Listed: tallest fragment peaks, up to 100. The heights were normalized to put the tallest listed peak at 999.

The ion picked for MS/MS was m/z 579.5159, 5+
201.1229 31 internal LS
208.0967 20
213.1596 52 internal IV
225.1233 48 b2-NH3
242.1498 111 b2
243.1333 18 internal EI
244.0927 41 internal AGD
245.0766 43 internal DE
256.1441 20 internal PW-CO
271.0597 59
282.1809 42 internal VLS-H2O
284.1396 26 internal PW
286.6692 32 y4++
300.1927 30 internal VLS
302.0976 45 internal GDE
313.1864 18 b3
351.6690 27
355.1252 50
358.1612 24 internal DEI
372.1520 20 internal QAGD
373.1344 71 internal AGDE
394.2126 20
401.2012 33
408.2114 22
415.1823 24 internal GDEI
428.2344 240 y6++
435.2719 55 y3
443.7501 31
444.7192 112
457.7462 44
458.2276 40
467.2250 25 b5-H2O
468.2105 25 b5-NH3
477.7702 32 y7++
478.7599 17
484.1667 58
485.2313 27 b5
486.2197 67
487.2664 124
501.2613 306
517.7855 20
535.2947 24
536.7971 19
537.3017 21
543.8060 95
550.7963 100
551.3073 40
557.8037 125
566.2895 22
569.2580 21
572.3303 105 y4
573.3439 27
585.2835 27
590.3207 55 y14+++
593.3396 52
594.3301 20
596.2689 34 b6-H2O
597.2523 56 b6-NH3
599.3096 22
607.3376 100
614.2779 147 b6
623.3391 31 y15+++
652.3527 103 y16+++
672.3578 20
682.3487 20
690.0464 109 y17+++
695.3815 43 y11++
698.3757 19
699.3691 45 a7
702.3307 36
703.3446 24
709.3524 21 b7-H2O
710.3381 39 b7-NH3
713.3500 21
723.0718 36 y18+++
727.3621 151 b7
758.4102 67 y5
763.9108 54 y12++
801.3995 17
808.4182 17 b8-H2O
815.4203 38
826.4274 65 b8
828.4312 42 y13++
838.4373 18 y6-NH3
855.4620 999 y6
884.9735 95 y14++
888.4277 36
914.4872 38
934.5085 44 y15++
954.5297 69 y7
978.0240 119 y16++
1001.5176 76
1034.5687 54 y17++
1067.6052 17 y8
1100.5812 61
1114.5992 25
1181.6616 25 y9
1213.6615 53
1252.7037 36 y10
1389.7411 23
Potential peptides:
1) LQAGDEIVLSVLEHHANIVPWHFLR 99%
Mods: none
Formula: C134H205N37O35
Error: +1.1 ppm
Matched intensity: 63%

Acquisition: Species sampled: Paracoccus denitrificans SD1. Conditions of this sample: material: cells. Digestion was done with trypsin. Recorded with HCD fragmentation (instrument: Orbitrap Exploris 480).